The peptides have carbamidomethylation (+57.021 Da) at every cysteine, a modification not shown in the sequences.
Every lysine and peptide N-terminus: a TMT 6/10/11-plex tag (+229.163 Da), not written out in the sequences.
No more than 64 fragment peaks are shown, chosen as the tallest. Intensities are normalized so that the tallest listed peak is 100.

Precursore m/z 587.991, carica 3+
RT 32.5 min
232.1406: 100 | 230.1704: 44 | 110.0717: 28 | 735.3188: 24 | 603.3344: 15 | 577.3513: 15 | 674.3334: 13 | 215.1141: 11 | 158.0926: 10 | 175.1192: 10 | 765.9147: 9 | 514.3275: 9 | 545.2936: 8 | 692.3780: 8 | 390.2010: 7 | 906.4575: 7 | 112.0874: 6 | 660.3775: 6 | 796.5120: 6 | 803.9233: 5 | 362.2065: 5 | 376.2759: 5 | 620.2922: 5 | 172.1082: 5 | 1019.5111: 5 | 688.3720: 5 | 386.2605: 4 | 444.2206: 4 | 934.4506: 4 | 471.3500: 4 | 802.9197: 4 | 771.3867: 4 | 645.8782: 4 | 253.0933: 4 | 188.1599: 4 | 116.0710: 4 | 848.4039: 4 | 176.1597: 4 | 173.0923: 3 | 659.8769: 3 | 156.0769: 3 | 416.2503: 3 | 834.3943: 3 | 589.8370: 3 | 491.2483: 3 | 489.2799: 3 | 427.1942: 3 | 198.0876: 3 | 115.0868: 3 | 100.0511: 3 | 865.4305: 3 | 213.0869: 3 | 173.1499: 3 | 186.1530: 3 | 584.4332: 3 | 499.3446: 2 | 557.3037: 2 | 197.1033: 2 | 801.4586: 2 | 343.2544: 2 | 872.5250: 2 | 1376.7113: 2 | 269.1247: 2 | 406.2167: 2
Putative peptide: CTEDIKLPDGR, probability 0.99
Mods: only the fixed ones; Formula: C69[13C]8H130N18[15N]2O24S; Calculated mass: 1760.9497 Da; Explained intensity: 58%; From protein: Cytochrome P450, family 4, subfamily f, polypeptide 39 (Cyp4f39, Q8BGU0); Neutral mass: 1760.951 Da; Stretches of unproven order: P8-D9
Annotated peaks: 112.09 immonium R-NH3 | 158.09 y1-NH3 | 175.12 y1 | 213.09 internal PD | 215.11 y2-NH3 | 230.17 tag ion | 232.14 y2 | 362.21 a1 | 390.20 b1 | 427.19 y4-NH3 | 444.22 y4 | 471.35 internal IK | 491.25 b2 | 514.33 y7++ | 557.30 y5 | 584.43 internal IKL | 603.33 b6++ | 620.29 b3 | 659.88 b7++ | 735.32 b4 | 765.91 b9++ | 848.40 b5
Likely co-fragmented peptide: WEEPYHDGGSK [z=3] - 376.28 y1 | 545.29 b2 | 577.35 y4 | 674.33 b3 | 692.38 y5 | 771.39 b4 | 934.45 b5

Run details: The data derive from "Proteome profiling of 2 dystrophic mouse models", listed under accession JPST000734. The sample is from Mus musculus. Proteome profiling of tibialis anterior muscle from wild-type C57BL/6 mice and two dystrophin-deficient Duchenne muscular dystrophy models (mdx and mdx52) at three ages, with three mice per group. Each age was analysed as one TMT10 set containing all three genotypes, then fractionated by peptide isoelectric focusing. Experimental condition: strain: C57BL/6 background; material: tibialis anterior muscle; health: mixed: healthy and Duchenne muscular dystrophy models; multiplexed genotypes: wild type, mdx, mdx52 (3 mice each); fraction: IEF fraction 47. Digestion of the proteins employed trypsin. Setup: Q Exactive, HCD.